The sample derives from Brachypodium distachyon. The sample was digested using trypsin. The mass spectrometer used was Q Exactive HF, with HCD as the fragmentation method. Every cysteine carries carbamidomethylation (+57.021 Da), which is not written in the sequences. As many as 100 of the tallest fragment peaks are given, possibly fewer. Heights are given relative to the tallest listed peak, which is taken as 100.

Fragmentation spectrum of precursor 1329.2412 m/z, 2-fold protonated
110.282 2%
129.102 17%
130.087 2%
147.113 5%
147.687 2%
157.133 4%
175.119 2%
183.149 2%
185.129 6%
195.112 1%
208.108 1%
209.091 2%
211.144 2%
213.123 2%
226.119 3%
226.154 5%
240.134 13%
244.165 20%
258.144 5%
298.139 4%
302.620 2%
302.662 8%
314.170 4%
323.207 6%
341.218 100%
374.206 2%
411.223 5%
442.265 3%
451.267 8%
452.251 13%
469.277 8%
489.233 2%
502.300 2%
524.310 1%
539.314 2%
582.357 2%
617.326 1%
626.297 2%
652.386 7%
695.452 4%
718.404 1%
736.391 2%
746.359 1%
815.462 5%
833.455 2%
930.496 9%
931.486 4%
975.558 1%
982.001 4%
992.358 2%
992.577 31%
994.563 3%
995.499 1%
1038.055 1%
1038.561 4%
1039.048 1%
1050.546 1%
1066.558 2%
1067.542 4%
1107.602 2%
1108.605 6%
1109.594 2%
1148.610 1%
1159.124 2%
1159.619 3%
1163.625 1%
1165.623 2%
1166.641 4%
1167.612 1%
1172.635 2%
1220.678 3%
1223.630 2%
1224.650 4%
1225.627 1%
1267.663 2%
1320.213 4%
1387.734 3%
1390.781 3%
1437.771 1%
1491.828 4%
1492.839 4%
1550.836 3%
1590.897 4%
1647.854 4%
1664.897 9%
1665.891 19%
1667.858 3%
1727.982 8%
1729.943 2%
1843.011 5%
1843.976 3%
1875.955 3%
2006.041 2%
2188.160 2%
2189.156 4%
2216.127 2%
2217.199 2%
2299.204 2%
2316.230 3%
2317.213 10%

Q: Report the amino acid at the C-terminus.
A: K (lysine).

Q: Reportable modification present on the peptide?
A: Modified: yes (deamidation on N8).

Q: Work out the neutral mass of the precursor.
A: In daltons, 2656.468, from (m/z − 1.00728) × 2.

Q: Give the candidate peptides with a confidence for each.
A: AIEKPIYN(+0.98)HVTGLLDPAELIQPPK (high)

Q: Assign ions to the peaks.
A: 129.102 y(1)-H2O | 130.087 y(1)-NH3 | 147.113 y(1) | 157.133 a(2) | 183.149 PI-CO internal | 185.129 b(2) | 195.112 PP internal | 211.144 PI internal | 226.119 QP internal | 226.154 y(2)-H2O | 240.134 EK-H2O internal | 244.165 y(2) | 258.144 EK internal | 298.139 PAE internal | 314.170 b(3) | 323.207 y(3)-H2O | 341.218 y(3) | 374.206 PIY internal | 411.223 PAEL internal | 442.265 b(4) | 451.267 y(4)-H2O | 452.251 y(4)-NH3 | 469.277 y(4) | 489.233 PIYN(+0.98) internal | 502.300 KPIY internal | 524.310 PAELI internal | 539.314 b(5) | 582.357 y(5) | 695.452 y(6) | 815.462 b(7) | 833.455 b(15)++ | 930.496 b(8) | 975.558 y(9)-NH3 | 982.001 b(18)++ | 992.577 y(9) | 1038.561 b(19)++ | 1050.546 b(9)-NH3 | 1067.542 b(9) | 1107.602 y(10) | 1108.605 y(20)++ | 1148.610 b(10)-H2O | 1159.124 b(21)++ | 1159.619 b(21)++ isotope | 1163.625 y(21)-H2O++ | 1166.641 b(10) | 1172.635 y(21)++ | 1220.678 y(11) | 1267.663 b(11) | 1320.213 p-H2O++ | 1390.781 y(13) | 1437.771 b(13) | 1491.828 y(14) | 1492.839 y(14) isotope | 1550.836 b(14) | 1590.897 y(15) | 1647.854 b(15)-H2O | 1665.891 b(15) | 1727.982 y(16) | 1843.011 y(17) | 2006.041 y(18) | 2189.156 b(20) | 2299.204 b(21)-H2O | 2317.213 b(21)

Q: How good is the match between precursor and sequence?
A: Theory gives m/z 1329.2311; the error is then +7.6 ppm.

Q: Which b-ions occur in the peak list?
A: b2, b3, b4, b5, b7, b8, b9, b10, b11, b13, b14, b15, b18, b19, b20 and b21.